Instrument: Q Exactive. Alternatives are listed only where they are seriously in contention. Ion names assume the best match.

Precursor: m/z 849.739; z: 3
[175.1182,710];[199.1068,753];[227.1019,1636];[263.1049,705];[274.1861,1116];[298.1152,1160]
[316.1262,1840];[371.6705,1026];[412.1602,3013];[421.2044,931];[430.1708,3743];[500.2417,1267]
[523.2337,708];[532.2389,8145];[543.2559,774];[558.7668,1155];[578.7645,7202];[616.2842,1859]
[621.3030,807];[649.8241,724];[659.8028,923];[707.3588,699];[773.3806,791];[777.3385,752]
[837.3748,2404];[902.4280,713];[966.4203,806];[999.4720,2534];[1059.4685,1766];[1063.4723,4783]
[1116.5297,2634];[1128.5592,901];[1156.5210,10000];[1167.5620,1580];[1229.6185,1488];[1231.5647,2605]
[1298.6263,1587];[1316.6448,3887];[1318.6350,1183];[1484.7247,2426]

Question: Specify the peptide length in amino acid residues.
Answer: 22 residues.

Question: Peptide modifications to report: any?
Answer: Yes. Present: oxidation on M21.

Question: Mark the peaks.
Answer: 175.1182 y1 | 621.3030 y5 | 837.3748 y7 | 966.4203 y8 | 1063.4723 y9 | 532.2389 y9²⁺ | 1231.5647 y11 | 616.2842 y11²⁺ | 659.8028 y12²⁺ | 773.3806 b6 | 902.4280 b7 | 1116.5297 b9 | 558.7668 b9²⁺ | 1229.6185 b10 | 1316.6448 b11 | 707.3588 b12²⁺ | 1484.7247 b13 | 999.4720 y9-CH4SO | 500.2417 y9-CH4SO²⁺ | 523.2337 y9-H2O²⁺ | 1167.5620 y11-CH4SO | 1128.5592 y20-H2O²⁺ | 1298.6263 b11-H2O | 649.8241 b11-H2O²⁺ | 199.1068 int. PE-CO | 227.1019 int. PE

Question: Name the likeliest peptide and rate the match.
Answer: WSTLREEVDLSPAPESEVEAM(+15.99)R
Assignment confidence: 99%

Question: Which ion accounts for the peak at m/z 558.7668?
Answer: m/z 558.7668 is identified as b9²⁺, representing the first 9 residues (WSTLREEVD), charge 2+.

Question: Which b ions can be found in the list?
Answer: b6, b7, b9, b10, b11, b12 and b13.

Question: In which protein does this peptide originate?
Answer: Protein AAR2 homolog (AAR2, Q9Y312), residues 91 to 112.

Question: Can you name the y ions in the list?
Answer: y1, y5, y7, y8, y9, y11 and y12.